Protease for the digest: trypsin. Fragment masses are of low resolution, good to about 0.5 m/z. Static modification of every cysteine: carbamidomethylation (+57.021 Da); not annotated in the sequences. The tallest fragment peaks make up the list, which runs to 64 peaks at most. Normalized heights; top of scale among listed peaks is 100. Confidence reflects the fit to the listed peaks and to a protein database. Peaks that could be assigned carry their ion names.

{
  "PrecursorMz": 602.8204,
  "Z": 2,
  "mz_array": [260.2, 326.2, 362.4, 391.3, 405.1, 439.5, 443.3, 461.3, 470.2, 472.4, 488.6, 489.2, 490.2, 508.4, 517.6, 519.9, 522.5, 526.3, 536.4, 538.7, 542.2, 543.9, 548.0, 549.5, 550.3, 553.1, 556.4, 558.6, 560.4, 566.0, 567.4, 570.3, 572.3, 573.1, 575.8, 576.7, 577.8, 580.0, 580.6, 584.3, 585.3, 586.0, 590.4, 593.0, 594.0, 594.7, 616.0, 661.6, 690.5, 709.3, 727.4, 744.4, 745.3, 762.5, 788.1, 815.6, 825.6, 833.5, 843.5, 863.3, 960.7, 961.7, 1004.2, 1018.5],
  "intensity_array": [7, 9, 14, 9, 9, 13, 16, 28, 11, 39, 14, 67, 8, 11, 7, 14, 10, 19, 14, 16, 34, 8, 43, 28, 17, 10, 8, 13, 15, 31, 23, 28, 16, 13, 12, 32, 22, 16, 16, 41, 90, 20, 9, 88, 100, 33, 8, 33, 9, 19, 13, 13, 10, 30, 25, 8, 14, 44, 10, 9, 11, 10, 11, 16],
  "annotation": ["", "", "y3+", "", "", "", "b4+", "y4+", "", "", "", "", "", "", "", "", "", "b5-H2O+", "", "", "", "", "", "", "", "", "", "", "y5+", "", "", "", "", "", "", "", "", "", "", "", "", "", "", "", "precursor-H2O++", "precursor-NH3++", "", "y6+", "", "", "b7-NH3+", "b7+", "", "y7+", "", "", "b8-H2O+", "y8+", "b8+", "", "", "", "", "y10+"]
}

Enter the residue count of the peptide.
Peptide length = 11 residues.

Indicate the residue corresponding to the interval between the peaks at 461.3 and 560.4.
That is a gap of 99.1, so it matches valine (V) (residue mass 99.1).

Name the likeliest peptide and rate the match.
WGQATTVVNTK, 0.99